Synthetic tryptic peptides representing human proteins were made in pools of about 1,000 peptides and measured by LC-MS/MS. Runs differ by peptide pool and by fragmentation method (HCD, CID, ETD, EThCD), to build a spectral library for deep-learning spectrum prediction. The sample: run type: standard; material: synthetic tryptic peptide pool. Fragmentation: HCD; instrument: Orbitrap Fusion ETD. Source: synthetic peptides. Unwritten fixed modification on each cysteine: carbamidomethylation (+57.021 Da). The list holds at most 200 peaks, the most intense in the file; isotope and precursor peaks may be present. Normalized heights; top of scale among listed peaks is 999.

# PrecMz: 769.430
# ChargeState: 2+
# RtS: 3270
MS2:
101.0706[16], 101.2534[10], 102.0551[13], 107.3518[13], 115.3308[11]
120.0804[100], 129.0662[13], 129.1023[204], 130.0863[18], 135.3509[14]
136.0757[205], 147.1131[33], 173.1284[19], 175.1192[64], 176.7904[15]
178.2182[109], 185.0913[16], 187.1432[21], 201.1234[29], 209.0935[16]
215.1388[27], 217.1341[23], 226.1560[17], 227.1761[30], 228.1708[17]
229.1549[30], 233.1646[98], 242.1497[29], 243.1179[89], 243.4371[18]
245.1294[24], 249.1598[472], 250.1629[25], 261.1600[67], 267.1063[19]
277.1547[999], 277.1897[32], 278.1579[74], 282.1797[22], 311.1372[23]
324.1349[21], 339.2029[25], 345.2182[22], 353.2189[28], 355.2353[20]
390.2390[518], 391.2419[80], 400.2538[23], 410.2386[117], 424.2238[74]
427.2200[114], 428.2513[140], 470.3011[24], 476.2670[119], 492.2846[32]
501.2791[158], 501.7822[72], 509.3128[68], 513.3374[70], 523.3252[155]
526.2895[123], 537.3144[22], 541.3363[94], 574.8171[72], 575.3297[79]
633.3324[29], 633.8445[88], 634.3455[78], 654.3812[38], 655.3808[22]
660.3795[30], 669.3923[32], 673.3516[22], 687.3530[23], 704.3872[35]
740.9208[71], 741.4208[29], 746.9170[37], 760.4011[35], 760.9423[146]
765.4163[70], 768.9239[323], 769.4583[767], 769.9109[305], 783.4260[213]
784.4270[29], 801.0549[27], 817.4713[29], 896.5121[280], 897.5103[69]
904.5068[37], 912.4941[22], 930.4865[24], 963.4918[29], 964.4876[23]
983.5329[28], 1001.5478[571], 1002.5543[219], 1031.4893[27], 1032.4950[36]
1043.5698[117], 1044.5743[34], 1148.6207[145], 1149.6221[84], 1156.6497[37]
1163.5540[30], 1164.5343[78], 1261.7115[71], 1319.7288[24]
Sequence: YLLFPSLEVKELS
Match probability: 99%
Molecular formula: C74H116N14O21
Calculated monoisotopic mass: 1536.8439 Da
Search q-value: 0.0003
Neutral mass: 1536.845 Da
Order not shown by the fragments: Y1-L2, K10-E11, L12-S13
Fragment assignments: 476.2670 [y4], 575.3297 [y5], 704.3872 [y6], 817.4713 [y7], 904.5068 [y8], 1001.5478 [y9], 501.2791 [y9^2], 1148.6207 [y10], 574.8171 [y10^2], 1261.7115 [y11], 277.1547 [b2], 390.2390 [b3], 537.3144 [b4], 1319.7288 [b11], 660.3795 [b11^2], 201.1234 [y2-H2O], 687.3530 [y6-NH3], 983.5329 [y9-H2O], 492.2846 [y9-H2O^2], 249.1598 [a2], 509.3128 [a4], 185.0913 [internal PS], 217.1341 [internal FP-CO], 227.1761 [internal LL], 228.1708 [internal VK], 233.1646 [internal LF-CO], 245.1294 [internal FP], 261.1600 [internal LF], 427.2200 [internal PSLE], 470.3011 [internal LEVK], 526.2895 [internal PSLEV], 654.3812 [internal PSLEVK], 102.0551 [E immonium], 120.0804 [F immonium], 136.0757 [Y immonium], 250.1629 [a2 iso1], 278.1579 [b2 iso1], 391.2419 [b3 iso1], 501.7822 [y9^2 iso1], 655.3808 [internal PSLEVK iso1], 1002.5543 [y9 iso1], 1149.6221 [y10 iso1]